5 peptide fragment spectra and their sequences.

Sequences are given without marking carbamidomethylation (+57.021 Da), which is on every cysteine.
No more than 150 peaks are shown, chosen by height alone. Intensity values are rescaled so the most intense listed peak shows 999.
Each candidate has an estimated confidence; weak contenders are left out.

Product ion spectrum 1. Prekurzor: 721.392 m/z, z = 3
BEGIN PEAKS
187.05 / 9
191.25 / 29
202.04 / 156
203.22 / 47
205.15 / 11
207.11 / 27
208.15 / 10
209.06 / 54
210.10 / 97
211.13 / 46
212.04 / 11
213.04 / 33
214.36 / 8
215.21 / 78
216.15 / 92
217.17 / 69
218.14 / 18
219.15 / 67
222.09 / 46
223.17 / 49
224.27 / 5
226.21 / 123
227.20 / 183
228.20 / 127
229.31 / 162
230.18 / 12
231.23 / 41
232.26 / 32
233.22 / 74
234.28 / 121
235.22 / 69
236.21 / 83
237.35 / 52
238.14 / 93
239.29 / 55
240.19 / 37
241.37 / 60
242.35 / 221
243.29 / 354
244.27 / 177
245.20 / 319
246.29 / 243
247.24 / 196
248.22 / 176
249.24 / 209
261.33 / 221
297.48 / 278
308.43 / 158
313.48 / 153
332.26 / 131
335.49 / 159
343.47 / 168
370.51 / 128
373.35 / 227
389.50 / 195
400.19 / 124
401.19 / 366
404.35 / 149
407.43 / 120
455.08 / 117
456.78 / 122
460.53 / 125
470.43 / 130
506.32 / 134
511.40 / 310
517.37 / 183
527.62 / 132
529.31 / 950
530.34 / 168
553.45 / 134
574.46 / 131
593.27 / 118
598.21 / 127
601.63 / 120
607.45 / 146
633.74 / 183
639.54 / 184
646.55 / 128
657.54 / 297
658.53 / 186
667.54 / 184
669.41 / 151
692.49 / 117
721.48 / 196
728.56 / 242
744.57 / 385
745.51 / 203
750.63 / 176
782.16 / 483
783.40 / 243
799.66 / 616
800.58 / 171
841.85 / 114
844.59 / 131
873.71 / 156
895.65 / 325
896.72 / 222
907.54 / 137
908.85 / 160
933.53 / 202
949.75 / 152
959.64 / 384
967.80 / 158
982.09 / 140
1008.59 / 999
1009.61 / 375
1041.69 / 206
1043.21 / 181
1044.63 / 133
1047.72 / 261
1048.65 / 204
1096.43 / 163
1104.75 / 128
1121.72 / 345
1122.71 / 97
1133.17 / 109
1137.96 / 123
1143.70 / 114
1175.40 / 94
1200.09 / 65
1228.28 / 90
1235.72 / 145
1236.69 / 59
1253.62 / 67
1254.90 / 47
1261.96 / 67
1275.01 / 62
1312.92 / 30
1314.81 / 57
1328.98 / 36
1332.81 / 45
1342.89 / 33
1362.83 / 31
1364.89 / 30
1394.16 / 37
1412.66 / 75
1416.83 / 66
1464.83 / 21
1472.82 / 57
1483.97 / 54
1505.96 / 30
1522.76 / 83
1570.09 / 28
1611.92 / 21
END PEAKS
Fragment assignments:
1008.59 → b8
529.31 → y5
799.66 → y8
744.57 → b13-H2O^2
1009.61 → b8 M+1
1121.72 → b9
895.65 → b7
511.40 → y5-H2O
657.54 → y6
728.56 → y7
373.35 → b3-H2O
896.72 → b7 M+1
1041.69 → y10
639.54 → y6-H2O
227.20 → b2-NH3
800.58 → y8 M+1
530.34 → y5 M+1
1235.72 → b10
226.21 → b2-H2O
234.28 → y2
1122.71 → b9 M+1
1416.83 → b12-H2O
1236.69 → b10 M+1
1505.96 → b13
Matches:
  RSFFEDLILNQAAKPPTSK (very high, 99%)
From protein: ATPase family AAA domain-containing protein 2 (ATAD2, A0A8V0XR41)
Residues: 903-921
Taxon: Gallus gallus

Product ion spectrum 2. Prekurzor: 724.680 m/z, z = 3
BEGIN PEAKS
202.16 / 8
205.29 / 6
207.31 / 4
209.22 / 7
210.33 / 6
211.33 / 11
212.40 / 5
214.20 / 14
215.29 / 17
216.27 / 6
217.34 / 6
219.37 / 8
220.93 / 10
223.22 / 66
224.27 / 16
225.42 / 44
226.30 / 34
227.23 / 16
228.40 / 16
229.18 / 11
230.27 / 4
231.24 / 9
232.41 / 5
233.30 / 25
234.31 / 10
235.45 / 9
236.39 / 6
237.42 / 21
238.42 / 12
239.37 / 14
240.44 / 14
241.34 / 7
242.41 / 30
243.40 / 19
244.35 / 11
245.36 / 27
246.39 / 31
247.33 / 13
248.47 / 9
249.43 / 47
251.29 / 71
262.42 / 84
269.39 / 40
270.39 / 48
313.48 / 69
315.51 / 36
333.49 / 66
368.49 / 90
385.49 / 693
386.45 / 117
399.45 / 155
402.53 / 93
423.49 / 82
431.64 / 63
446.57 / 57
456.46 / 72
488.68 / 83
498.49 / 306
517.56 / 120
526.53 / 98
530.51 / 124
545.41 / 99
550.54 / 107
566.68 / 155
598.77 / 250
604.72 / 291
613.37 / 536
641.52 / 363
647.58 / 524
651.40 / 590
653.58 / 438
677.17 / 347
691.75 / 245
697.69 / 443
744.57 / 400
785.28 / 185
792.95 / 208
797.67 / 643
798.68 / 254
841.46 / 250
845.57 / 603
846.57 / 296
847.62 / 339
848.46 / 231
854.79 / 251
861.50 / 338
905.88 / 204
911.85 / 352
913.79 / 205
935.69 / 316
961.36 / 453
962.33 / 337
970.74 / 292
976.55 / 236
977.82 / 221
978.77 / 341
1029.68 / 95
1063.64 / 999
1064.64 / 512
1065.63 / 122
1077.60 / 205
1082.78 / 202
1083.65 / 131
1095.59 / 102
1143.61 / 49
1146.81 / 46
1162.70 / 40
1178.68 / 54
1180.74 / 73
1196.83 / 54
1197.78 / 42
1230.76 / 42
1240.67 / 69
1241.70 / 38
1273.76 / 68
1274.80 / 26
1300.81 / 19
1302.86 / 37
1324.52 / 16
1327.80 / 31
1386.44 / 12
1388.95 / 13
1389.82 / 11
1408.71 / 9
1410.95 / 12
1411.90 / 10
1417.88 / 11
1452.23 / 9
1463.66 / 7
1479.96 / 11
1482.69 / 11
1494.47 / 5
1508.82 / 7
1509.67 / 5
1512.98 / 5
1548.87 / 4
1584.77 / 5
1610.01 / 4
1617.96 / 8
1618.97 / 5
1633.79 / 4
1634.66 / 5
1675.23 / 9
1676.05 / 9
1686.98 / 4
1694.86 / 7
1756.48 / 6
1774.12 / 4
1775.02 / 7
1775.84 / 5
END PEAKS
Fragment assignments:
845.57 → y7
613.37 → y5
744.57 → y6
677.17 → y11^2
498.49 → y4
846.57 → y7 M+1
598.77 → b10^2 or y15-NH3^3
976.55 → y8
1077.60 → y9
905.88 → y15^2
399.45 → y3
530.51 → y9-H2O^2
1095.59 → b9
545.41 → b5-H2O
262.42 → y2
423.49 → y7^2
1240.67 → y10
1196.83 → b10
1178.68 → b10-H2O
249.43 → b2
1197.78 → b10 M+1
1241.70 → y10 M+1
1327.80 → b11
245.36 → y2-NH3
Matches:
  TM(ox)NSLKQLYTMTMDVHSR (very high, 99%)
From protein: RNA cytidine acetyltransferase (NAT10, A0A8V1A820)
Residues: 153-170
Taxon: Gallus gallus

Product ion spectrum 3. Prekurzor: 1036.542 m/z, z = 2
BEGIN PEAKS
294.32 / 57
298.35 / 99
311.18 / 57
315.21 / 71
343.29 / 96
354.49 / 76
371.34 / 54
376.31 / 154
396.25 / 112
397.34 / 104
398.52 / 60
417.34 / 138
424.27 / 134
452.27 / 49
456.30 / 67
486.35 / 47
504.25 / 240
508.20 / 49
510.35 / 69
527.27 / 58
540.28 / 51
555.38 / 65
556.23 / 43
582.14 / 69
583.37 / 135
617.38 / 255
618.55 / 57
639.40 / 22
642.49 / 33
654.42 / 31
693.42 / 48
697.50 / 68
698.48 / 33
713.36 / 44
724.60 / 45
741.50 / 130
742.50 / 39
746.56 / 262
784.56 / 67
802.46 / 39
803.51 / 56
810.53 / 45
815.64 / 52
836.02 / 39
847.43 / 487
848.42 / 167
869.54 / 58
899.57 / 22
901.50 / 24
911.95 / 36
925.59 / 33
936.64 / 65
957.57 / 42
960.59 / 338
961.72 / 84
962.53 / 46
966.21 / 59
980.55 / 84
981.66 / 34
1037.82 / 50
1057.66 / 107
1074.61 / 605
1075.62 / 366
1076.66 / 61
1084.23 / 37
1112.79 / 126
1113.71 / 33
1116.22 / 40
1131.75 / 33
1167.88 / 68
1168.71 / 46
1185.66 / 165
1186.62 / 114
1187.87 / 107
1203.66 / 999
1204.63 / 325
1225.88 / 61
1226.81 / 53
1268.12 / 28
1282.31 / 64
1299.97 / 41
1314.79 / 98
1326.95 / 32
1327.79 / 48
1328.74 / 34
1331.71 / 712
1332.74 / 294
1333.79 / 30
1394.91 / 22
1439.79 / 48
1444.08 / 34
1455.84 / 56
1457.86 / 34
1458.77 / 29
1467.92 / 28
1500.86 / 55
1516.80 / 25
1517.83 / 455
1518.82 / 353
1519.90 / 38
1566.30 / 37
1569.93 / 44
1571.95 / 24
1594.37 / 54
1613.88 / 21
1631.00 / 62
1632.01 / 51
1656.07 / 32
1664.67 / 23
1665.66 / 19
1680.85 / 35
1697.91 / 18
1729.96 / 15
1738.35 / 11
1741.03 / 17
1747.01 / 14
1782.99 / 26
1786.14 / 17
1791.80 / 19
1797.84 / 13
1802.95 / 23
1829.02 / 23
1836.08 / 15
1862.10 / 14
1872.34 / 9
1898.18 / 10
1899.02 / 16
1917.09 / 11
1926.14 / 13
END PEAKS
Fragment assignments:
1203.66 → y11
1331.71 → y12
1074.61 → y10
847.43 → y8
1517.83 → y13
1075.62 → y10 M+1
1518.82 → y13 M+1
960.59 → y9
1204.63 → y11 M+1
1332.74 → y12 M+1
746.56 → y7
617.38 → y6
504.25 → y5
848.42 → y8 M+1
1185.66 → y11-H2O
417.34 → y4
424.27 → b5-H2O
741.50 → b7
1112.79 → b10
1057.66 → y10-NH3
1314.79 → y12-NH3
343.29 → y3-NH3
980.55 → b9-H2O
961.72 → y9 M+1
555.38 → b6
1631.00 → y14
869.54 → b8
618.55 → y6 M+1
1455.84 → b13
1500.86 → y13-NH3
1632.01 → y14 M+1
486.35 → y5-H2O
713.36 → a7
742.50 → b7 M+1
1113.71 → b10 M+1
1802.95 → y16
1613.88 → y14-NH3
1899.02 → y17-NH3
Matches:
  VGLGDIWKENLTELSGGQR (very high, 99%)
From protein: Structural maintenance of chromosomes protein 2 (SMC2, Q90988)
Residues: 1072-1090
Taxon: Gallus gallus

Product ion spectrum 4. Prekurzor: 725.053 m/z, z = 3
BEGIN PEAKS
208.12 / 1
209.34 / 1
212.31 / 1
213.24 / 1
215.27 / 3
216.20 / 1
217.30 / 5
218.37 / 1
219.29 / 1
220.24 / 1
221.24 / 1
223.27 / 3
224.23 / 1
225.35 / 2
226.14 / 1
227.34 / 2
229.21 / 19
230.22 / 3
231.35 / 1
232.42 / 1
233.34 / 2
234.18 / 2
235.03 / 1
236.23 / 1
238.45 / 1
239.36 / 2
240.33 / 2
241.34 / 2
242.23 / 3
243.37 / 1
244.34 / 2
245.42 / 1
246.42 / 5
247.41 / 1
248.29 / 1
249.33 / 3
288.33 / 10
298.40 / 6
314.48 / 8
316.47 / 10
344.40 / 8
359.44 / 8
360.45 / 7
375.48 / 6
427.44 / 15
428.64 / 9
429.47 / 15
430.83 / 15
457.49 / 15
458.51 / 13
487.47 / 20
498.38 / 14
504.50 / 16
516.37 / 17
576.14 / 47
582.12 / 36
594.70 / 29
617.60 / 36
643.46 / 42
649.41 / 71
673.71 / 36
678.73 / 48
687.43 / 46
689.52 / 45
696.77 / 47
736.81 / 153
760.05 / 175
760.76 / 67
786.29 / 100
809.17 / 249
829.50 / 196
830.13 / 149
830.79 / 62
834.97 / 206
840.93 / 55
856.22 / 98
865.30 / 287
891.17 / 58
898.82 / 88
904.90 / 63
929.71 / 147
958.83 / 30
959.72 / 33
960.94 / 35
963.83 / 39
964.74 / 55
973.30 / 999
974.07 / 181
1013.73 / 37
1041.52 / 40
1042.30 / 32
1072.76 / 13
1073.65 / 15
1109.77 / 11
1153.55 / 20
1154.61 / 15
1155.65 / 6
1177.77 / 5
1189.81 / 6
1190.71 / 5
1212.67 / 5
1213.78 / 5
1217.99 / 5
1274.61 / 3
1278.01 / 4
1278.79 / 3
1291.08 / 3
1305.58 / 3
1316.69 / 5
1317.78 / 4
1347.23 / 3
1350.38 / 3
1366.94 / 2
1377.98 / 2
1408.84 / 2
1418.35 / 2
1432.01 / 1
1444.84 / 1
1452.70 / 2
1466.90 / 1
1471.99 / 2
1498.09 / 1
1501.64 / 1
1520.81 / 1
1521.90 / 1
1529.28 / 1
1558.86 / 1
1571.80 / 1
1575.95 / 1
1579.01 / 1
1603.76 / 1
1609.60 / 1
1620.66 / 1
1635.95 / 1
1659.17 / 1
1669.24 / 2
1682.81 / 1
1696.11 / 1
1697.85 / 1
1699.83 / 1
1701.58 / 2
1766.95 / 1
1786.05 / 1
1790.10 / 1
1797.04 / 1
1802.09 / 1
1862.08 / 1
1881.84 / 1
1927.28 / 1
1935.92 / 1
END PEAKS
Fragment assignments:
973.30 → y17^2
865.30 → y15^2
829.50 → y14^2
736.81 → y12^2
929.71 → y16^2
786.29 → y13^2
856.22 → y15-H2O^2
959.72 → y8
Matches:
  DISEASVFDSYVLPKLYVK (very high, 99%)

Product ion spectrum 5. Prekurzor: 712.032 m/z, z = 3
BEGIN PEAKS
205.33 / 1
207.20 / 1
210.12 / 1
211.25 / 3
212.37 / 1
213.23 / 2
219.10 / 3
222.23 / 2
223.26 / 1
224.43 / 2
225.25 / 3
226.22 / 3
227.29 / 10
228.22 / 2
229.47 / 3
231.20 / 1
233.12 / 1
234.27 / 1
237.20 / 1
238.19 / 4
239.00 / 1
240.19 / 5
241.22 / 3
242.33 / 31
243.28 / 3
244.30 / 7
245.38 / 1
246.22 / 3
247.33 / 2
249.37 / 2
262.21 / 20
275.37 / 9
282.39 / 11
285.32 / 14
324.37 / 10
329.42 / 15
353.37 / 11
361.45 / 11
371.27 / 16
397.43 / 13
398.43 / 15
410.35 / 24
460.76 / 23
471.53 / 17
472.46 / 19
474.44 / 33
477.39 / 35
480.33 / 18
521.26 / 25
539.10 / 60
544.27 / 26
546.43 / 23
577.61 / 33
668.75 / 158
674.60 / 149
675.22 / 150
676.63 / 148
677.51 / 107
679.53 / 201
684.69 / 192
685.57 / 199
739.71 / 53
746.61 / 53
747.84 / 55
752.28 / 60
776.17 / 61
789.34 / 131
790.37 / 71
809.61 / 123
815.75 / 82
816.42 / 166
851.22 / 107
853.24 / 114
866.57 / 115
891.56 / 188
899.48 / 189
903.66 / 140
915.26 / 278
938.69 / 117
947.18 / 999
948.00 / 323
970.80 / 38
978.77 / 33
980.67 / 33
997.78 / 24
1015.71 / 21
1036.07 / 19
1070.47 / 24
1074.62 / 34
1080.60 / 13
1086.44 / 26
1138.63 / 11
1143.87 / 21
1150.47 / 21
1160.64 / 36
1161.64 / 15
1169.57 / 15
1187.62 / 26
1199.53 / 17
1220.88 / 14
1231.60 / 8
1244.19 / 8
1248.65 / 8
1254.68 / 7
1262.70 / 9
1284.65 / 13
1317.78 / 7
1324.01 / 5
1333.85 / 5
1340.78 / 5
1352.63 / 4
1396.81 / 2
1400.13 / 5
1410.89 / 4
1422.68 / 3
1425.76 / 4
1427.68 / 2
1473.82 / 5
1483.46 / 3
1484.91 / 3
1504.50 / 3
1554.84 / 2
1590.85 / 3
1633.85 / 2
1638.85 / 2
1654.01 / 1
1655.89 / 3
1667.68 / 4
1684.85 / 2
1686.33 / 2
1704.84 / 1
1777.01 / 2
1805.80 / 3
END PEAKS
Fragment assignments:
947.18 → y15^2
816.42 → b7
674.60 → y16^3
903.66 → y14^2
853.24 → y13^2
851.22 → b14-H2O^2
539.10 → y8^2
474.44 → y7^2
980.67 → b16^2
242.33 → b2
544.27 → y4
1187.62 → b10
410.35 → y6^2
Matches:
  LKSTEEQELEKM(ox)QQLQR (very high, 99%)

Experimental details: The analysed material came from Gallus gallus. The study uses SILAC-based quantitative proteomics to characterise the protein composition of the mitotic chromosome scaffold in chicken cells. Heavy-labelled (Arg10/Lys8) and light samples are mixed and measured together, so each run holds several conditions. Digestion enzyme: trypsin. Instrument for these spectra: LTQ Orbitrap Velos. Fragments were measured at unit resolution, so match them within 0.5 m/z.